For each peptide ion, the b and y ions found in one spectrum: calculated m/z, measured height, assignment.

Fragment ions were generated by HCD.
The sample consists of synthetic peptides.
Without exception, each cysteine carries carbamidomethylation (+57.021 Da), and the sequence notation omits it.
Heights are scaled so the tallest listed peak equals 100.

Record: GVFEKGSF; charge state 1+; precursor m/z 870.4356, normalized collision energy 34
157.10 : 11 b2; 166.09 : 4 y1; 253.12 : 3 y2; 304.17 : 78 b3; 433.21 : 24 b4; 438.23 : 100 y4; 561.30 : 5 b5; 567.28 : 20 y5;
618.32 : 32 b6; 705.36 : 18 b7; 714.35 : 16 y6

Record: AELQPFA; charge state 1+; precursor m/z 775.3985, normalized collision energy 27
201.09 : 13 b2; 237.12 : 6 y2; 314.17 : 19 b3; 334.18 : 100 y3; 442.23 : 32 b4; 462.23 : 7 y4; 539.28 : 4 b5; 575.32 : 4 y5;
686.35 : 6 b6

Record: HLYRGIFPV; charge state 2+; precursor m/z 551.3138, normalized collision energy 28
215.14 : 100 y2; 251.15 : 29 b2; 362.21 : 13 y3; 370.71 : 9 b6++; 414.21 : 2 b3; 444.25 : 44 b7++; 492.77 : 19 b8++; 570.31 : 2 b4;
688.41 : 3 y6; 740.42 : 24 b6; 851.48 : 60 y7; 887.49 : 96 b7; 964.56 : 38 y8

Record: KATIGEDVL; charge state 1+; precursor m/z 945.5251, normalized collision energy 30
200.14 : 13 b2; 301.19 : 14 b3; 414.27 : 50 b4; 471.29 : 9 b5; 600.34 : 38 b6; 645.35 : 9 y6; 715.36 : 100 b7; 746.39 : 11 y7;
814.43 : 85 b8

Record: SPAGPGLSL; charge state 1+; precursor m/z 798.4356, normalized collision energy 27
185.09 : 6 b2; 219.13 : 3 y2; 256.13 : 3 b3; 313.15 : 10 b4; 332.22 : 3 y3; 389.24 : 1 y4; 410.20 : 5 b5; 467.22 : 18 b6;
486.29 : 100 y5; 543.31 : 70 y6; 580.31 : 84 b7; 614.35 : 12 y7; 667.34 : 33 b8; 711.40 : 19 y8

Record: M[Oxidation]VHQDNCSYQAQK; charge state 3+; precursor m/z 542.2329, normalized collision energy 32
147.11 : 29 y1; 247.11 : 4 b2; 275.17 : 22 y2; 314.13 : 5 b5++; 319.17 : 6 y5++; 346.21 : 63 y3; 371.15 : 45 b6++; 384.17 : 15 b3;
442.70 : 3 y7++; 451.17 : 15 b7++; 474.27 : 48 y4; 512.23 : 10 b4; 576.22 : 2 b9++; 627.26 : 27 b5; 637.33 : 100 y5; 689.79 : 3 y11++;
724.36 : 92 y6; 741.30 : 60 b6; 884.39 : 18 y7; 901.33 : 10 b7; 988.36 : 12 b8; 998.44 : 3 y8; 1151.42 : 4 b9

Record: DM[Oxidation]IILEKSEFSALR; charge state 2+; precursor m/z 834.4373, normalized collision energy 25
376.15 : 100 b3; 489.24 : 50 b4; 776.92 : 50 y13++; 809.42 : 100 y7; 937.51 : 50 y8; 1066.55 : 50 y9; 1179.64 : 100 y10

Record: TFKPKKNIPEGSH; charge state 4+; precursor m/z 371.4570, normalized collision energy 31
156.08 : 100 y1; 243.11 : 15 y2; 249.12 : 10 b2; 263.62 : 67 y5++; 300.13 : 51 y3; 352.22 : 1 b9+++; 365.73 : 2 b6++; 369.54 : 2 y10+++;
377.22 : 5 b3; 414.24 : 18 b11+++; 422.76 : 9 b7++; 429.17 : 41 y4; 441.23 : 2 y8++; 479.30 : 3 b8++; 526.23 : 54 y5; 553.80 : 8 y10++;
602.37 : 2 b5

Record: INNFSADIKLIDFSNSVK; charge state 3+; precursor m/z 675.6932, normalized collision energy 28
147.11 : 9 y1; 228.13 : 49 b2; 246.18 : 4 y2; 333.21 : 2 y3; 342.18 : 21 b3; 447.26 : 5 y4; 489.25 : 6 b4; 534.29 : 8 y5;
575.83 : 10 y10++; 632.37 : 21 y11++; 681.36 : 28 y6; 689.88 : 10 y12++; 725.40 : 19 y13++; 762.34 : 6 b7; 768.92 : 70 y14++; 796.38 : 43 y7;
842.45 : 47 y15++; 875.43 : 4 b8; 899.47 : 100 y16++; 909.47 : 31 y8; 939.98 : 9 b17++; 956.49 : 75 y17++; 1022.55 : 34 y9; 1116.60 : 4 b10;
1150.65 : 14 y10; 1263.73 : 5 y11; 1378.76 : 2 y12

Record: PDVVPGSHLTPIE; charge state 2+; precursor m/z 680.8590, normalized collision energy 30
148.06 : 17 y1; 213.09 : 45 b2; 261.14 : 14 y2; 312.16 : 100 b3; 358.20 : 28 y3; 395.20 : 3 b8++; 411.22 : 28 b4; 451.74 : 2 b9++;
459.24 : 6 y4; 502.26 : 4 b10++; 508.28 : 1 b5; 550.79 : 3 b11++; 607.33 : 2 b12++; 709.39 : 3 y6; 789.39 : 2 b8; 796.42 : 1 y7;
853.44 : 3 y8; 902.47 : 5 b9; 950.49 : 69 y9; 1003.52 : 14 b10; 1049.56 : 8 y10; 1148.63 : 3 y11; 1263.66 : 2 y12

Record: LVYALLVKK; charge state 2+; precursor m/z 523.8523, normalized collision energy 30
147.11 : 8 y1; 213.16 : 41 b2; 275.21 : 9 y2; 374.28 : 6 y3; 376.22 : 6 b3; 417.78 : 27 y7++; 447.26 : 7 b4; 467.31 : 9 y8++;
487.36 : 8 y4; 560.34 : 8 b5; 600.44 : 13 y5; 671.48 : 20 y6; 673.43 : 2 b6; 834.54 : 100 y7; 933.61 : 9 y8